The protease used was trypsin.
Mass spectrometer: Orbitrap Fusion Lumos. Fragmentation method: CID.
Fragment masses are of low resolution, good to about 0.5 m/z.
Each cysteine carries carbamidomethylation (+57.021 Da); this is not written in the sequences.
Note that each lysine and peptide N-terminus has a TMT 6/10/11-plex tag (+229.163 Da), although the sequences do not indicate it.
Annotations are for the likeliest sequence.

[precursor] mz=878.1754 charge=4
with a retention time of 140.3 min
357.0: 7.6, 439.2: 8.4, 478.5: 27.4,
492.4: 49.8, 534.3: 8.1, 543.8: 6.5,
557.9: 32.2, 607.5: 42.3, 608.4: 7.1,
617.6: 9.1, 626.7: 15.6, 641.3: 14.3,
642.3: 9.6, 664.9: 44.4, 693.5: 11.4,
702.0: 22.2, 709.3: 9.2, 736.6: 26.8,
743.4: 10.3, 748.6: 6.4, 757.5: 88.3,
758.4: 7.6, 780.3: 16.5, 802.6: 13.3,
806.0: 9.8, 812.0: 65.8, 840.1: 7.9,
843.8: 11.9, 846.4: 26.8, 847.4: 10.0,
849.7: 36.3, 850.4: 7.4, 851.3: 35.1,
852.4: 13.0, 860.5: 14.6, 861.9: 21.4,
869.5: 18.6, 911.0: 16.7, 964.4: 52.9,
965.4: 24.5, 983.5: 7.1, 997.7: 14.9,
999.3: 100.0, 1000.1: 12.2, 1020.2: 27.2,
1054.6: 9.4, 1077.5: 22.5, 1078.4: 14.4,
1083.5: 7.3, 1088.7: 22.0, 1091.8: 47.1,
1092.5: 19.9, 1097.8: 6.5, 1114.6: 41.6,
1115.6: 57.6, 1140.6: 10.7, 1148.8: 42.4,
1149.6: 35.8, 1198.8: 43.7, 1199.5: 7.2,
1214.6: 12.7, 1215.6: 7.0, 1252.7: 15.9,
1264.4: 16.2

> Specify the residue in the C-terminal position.
Arginine (R).

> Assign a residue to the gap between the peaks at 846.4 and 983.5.
The gap amounts to 137.1; the matching residue is histidine (H) at residue mass 137.1.

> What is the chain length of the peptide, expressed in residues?
The peptide is 29 residues long.

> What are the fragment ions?
999.3 = y18++ | 757.5 = b11++ | 812.0 = b20+++ | 964.4 = y8 | 492.4 = b6++ | 664.9 = b9++ | 1198.8 = y22++ | 1148.8 = b19++ or y21++ | 607.5 = b8++ | 1114.6 = b7 | 849.7 = b21+++ | 851.3 = y7 | 557.9 = b7++ | 1020.2 = b16++ | 736.6 = y13++ | 846.4 = b5 | 1077.5 = y9 | 1092.5 = b18++ | 911.0 = b23+++ | 780.3 = y6 | 1078.4 = y9 isotope | 852.4 = y7 isotope | 1214.6 = y10 | 693.5 = b10++ | 847.4 = b5 isotope | 709.3 = y5 | 983.5 = b6 | 1215.6 = y10 isotope

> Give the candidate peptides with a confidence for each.
EVLCDHMVDGQPLAEDSGLHIIAACNPYR
Assignment confidence: 99%

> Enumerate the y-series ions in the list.
y5, y6, y7, y8, y9, y10, y13, y18 and y22.

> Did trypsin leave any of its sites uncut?
Missed sites: 0.

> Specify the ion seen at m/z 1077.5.
mz=1077.5; ion=y9; description=the last 9 residues (IIAACNPYR), charge 1+